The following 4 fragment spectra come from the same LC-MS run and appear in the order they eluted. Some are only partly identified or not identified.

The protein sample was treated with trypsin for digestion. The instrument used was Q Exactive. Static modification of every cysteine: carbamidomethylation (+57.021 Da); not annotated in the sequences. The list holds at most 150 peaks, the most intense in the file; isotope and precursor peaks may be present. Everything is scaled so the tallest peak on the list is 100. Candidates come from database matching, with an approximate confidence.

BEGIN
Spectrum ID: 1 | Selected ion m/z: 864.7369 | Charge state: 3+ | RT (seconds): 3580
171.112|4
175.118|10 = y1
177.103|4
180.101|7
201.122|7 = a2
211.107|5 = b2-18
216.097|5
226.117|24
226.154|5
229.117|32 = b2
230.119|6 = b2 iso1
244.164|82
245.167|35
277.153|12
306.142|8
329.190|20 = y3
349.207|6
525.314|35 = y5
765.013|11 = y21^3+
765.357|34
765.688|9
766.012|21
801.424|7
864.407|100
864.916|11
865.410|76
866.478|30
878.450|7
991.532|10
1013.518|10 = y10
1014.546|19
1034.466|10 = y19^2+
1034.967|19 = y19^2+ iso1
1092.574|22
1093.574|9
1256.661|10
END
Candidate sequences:
* IDAPQSEQENCVAHNGSMVPVPGR (60%)

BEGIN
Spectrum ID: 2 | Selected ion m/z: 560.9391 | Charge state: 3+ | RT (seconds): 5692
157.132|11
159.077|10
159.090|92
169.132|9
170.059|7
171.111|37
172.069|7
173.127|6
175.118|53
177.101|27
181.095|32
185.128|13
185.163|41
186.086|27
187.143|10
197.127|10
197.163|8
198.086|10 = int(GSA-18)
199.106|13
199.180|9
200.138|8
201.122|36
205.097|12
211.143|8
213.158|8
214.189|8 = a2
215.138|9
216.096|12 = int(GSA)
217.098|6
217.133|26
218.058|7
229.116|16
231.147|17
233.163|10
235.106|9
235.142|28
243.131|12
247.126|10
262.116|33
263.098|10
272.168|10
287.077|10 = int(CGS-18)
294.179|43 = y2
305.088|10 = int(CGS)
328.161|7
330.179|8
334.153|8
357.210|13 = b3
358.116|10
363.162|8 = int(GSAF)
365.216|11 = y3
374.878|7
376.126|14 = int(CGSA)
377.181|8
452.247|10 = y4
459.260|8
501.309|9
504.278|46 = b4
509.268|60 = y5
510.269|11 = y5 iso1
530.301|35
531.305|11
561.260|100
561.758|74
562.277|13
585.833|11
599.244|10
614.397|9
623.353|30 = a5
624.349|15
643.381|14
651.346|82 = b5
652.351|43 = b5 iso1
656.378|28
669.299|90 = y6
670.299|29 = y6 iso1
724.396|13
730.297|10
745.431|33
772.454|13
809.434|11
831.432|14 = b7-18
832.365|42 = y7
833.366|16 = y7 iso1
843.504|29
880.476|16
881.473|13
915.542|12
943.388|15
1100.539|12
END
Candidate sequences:
* KLDFFPTYCGSAFK (99%)
Modified residues: only the fixed ones
Elemental formula: C80H113N17O21S
Mass error: -3.7 ppm

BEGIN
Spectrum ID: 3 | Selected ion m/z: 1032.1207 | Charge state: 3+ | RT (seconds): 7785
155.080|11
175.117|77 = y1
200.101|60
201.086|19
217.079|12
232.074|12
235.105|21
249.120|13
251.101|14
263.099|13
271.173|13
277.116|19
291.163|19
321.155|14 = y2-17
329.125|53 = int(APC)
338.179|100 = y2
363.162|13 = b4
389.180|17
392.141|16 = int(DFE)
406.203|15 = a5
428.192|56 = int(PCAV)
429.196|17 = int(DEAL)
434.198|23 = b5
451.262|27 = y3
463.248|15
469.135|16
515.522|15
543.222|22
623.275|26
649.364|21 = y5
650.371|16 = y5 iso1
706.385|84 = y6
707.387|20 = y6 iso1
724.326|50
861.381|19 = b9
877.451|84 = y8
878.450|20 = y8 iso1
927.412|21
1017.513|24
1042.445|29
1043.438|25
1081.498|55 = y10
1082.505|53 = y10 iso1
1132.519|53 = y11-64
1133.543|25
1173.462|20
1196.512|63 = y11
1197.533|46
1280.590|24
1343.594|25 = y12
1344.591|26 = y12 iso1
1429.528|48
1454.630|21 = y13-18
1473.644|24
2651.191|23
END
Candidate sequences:
* AGSFAPCAVDEALADFEFDGM(+15.99)GNGPTLYR (90%)
Modified residues: oxidation on M21
Elemental formula: C135H196N34O46S2
Mass error: -2.6 ppm

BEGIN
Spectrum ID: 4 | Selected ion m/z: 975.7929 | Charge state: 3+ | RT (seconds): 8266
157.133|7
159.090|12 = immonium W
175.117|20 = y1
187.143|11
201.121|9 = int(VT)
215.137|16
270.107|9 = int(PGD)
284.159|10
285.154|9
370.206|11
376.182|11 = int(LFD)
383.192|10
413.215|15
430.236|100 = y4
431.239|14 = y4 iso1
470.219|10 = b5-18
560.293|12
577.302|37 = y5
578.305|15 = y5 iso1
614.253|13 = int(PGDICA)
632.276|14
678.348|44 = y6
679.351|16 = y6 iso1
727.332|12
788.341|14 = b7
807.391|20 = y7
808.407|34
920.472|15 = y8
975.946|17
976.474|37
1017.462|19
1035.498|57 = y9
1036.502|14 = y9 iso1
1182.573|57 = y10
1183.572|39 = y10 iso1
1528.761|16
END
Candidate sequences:
* TDVTAWNGATPGDICALFDLETFPGTR (90%)
Modified residues: only the fixed ones
Elemental formula: C129H193N33O43S
Mass error: -2.8 ppm